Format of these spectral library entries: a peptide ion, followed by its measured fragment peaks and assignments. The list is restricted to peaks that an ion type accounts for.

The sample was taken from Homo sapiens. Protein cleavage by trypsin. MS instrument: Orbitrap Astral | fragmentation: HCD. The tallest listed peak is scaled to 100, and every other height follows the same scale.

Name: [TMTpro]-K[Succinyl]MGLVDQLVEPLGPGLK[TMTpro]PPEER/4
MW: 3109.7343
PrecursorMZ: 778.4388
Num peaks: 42
175.118 18 y1
201.123 8 internal-VE-CO
215.102 9 internal-VD
229.118 11 internal-VE
244.092 32 internal-DQ
267.167 9 b1^2
268.165 7 internal-PLG
304.161 18 y2
305.213 14 cleaved tag
314.157 8 y5^2
343.161 9 internal-VDQ
357.176 13 internal-DQL
361.196 29 b3^2
417.739 38 b4^2
467.273 18 b5^2
530.258 10 y4
530.310 8 y6^2
533.325 26 b1
610.283 8 y5-NH3
627.308 73 y5
645.360 16 b8^2
663.888 28 y9^2
664.369 23 b2
692.398 45 y10^2
721.388 80 b3
748.945 14 y11^2
797.465 100 y12^2
806.474 16 a4
834.471 78 b4
852.979 14 y13-H2O^2
853.482 18 y13-NH3^2
861.987 20 y13^2
911.521 26 y14^2
933.540 36 b5
968.061 9 y15^2
1048.566 27 b6
1089.606 8 y17^2
1176.624 29 b7
1289.719 8 b8
1326.773 13 y9
1383.793 13 y10
1593.926 10 y12
Reliability: fairly confident

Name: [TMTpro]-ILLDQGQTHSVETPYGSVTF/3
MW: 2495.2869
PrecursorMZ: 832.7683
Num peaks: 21
110.071 69 H immonium
120.081 37 F immonium
136.076 29 Y immonium
166.086 65 y1
267.133 85 y2
305.212 34 cleaved tag
318.144 21 internal-PYG
418.296 42 b1
531.382 19 b2
644.467 21 b3
655.870 70 b9^2
690.383 50 b10-H2O^2
699.390 45 b10^2
740.414 28 b11-NH3^2
748.916 28 b11^2
752.358 24 y7-H2O
804.431 33 b12-H2O^2
813.440 38 b12^2
854.961 100 b13-H2O^2
863.965 48 b13^2
1173.678 29 b8
Reliability: confident

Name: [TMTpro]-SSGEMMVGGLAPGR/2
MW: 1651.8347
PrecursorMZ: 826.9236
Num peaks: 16
112.086 28 R-NH3 immonium
175.119 82 y1
228.133 18 internal-GGL
312.165 80 y3-NH3
329.194 84 y3
383.202 21 y4-NH3
392.248 23 b1
479.282 18 b2
570.336 18 y6
627.361 68 y7
665.342 33 b4
796.382 100 b5
927.419 60 b6
988.502 48 y10
1099.528 19 y11-H2O
1261.604 32 y13
Reliability: confident